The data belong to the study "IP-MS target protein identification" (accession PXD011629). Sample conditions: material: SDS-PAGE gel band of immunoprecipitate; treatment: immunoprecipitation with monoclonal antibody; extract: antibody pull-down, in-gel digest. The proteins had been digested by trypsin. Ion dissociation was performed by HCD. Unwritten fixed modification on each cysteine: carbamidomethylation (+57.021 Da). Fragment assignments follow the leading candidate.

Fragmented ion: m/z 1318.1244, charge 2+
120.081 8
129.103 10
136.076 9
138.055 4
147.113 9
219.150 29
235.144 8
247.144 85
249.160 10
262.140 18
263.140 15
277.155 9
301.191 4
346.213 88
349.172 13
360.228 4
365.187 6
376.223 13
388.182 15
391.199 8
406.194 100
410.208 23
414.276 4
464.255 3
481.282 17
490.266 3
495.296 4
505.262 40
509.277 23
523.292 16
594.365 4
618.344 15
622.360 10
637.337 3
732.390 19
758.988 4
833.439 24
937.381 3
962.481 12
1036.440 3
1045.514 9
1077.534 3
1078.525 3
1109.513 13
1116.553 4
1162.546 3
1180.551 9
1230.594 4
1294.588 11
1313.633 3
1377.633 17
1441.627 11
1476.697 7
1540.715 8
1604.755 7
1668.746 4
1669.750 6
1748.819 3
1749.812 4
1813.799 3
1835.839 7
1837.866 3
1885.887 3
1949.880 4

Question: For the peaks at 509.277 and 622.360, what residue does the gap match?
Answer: Gap of 113.083 observed, consistent with residue mass 113.084 for leucine or isoleucine (L/I).

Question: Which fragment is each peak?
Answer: 147.113 [y1 +K] | 262.140 [y2 +D] | 349.172 [y3 +S] | 406.194 [y4 +G] | 505.262 [y5 +V] | 618.344 [y6 +L] | 732.390 [y7 +N] | 833.439 [y8 +T] | 962.481 [y9 +E] | 1109.513 [y10 +M(ox)] | 1180.551 [y11 +A] | 1294.588 [y12 +N] | 1441.627 [y13 +M(ox)] | 1668.746 [y16 +GAV] | 247.144 [b2 +VF] | 346.213 [b3 +V] | 509.277 [b4 +Y] | 622.360 [b5 +I] | 129.103 [y1-H2O] | 388.182 [y4-H2O] | 1045.514 [y10-CH4SO] | 1116.553 [y11-CH4SO] | 1162.546 [y11-H2O] | 1230.594 [y12-CH4SO] | 1377.633 [y13-CH4SO] | 1476.697 [y14-CH4SO] | 1604.755 [y16-CH4SO] | 1748.819 [y18-CH4SO] | 1835.839 [y19-CH4SO] | 1949.880 [y20-CH4SO] | 1077.534 [b11-H2O] | 1078.525 [b11-NH3] | 219.150 [a2] | 481.282 [a4] | 594.365 [a5] | 235.144 [internal-VY-CO] | 249.160 [internal-YI-CO] | 263.140 [internal-VY] | 277.155 [internal-YI] | 376.223 [internal-VYI] | 391.199 [internal-YIN] | 410.208 [internal-FVY] | 490.266 [internal-VYIN] | 523.292 [internal-FVYI] | 120.081 [imm. F] | 136.076 [imm. Y] | 1669.750 [y16 13C] | 1749.812 [y18-CH4SO 13C]

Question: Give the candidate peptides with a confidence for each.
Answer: VFVYINSGSGAVM(ox)NAM(ox)ETNLVGSDK - confident, 99%

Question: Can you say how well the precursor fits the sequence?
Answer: That is an error of +1.4 ppm, since the calculated m/z is 1318.1226.

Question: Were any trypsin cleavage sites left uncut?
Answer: Missed cleavages: none.

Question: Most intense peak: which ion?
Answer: m/z 406.194 is labelled y4, which refers to the last 4 residues (GSDK), charge 1+.

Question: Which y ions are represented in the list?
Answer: y1, y2, y3, y4, y5, y6, y7, y8, y9, y10, y11, y12, y13 and y16.